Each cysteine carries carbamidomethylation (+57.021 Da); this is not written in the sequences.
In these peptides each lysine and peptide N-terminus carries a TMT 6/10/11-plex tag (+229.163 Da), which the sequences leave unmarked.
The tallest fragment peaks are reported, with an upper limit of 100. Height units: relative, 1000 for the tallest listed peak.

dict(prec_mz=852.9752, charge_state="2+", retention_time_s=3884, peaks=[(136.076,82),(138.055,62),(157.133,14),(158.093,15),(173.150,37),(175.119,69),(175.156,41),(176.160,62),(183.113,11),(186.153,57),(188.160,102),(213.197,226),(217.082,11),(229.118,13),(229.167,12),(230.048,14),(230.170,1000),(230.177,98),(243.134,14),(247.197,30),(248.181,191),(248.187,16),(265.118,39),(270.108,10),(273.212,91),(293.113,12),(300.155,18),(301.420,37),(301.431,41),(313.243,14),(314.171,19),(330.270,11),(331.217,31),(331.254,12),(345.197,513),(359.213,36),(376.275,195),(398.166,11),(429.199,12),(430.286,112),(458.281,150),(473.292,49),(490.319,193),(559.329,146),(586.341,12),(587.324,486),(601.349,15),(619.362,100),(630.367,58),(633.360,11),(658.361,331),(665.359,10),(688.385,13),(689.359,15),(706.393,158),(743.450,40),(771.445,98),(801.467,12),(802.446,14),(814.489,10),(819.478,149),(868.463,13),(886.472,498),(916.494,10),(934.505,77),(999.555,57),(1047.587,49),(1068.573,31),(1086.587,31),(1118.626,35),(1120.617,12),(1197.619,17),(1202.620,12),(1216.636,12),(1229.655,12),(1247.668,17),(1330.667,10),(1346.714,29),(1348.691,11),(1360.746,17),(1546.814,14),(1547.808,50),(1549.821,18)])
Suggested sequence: DLEALDLSENK - secure
Modifications: only the fixed ones
Elemental formula: C68[13C]8H127N15[15N]2O26
Theoretical neutral mass: 1703.9347 Da
Precursor error: +0.7 ppm
Share of listed intensity explained: 74%
Bonds covered: 10 of 10
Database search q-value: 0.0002
Source protein: Tubulin-specific chaperone E (Tbce, Q8CIV8)
Position in protein: 180-190
Measured neutral mass: 1703.936 Da
Order taken from the database: none
Marked peaks: int SE 217.08, int LD 229.12, whole tag 230.17, int LE 243.13, int ALD 300.16, int LEA 314.17, b(1) 345.20, y(1) 376.28, int EALD 429.20, a(2) 430.29, b(2) 458.28, y(2)-NH3 473.29, y(2) 490.32, a(3) 559.33, b(3) 587.32, y(3)-H2O 601.35, y(3) 619.36, a(4) 630.37, b(4) 658.36, y(4)-H2O 688.39, y(4) 706.39, a(5) 743.45, b(5) 771.45, y(5)-H2O 801.47, y(5)-NH3 802.45, y(5) 819.48, b(6)-H2O 868.46, b(6) 886.47, y(6)-H2O 916.49, y(6) 934.51, b(7) 999.56, y(7) 1047.59, b(8)-H2O 1068.57, b(8) 1086.59, y(8) 1118.63, b(9)-H2O 1197.62, y(9)-H2O 1229.66, y(9) 1247.67, y(10) 1360.75

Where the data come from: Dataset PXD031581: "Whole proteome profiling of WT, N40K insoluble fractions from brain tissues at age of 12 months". The sample material stems from Mus musculus. The sample: run type: fraction series; material: hippocampus; time: 12 months of age; extract: RIPA-insoluble fraction (8 M urea, 2% SDS); tmt mix: wild type and N40K transgenic; fraction: 33. Enzyme: trypsin. Run on Q Exactive HF, fragmented with HCD.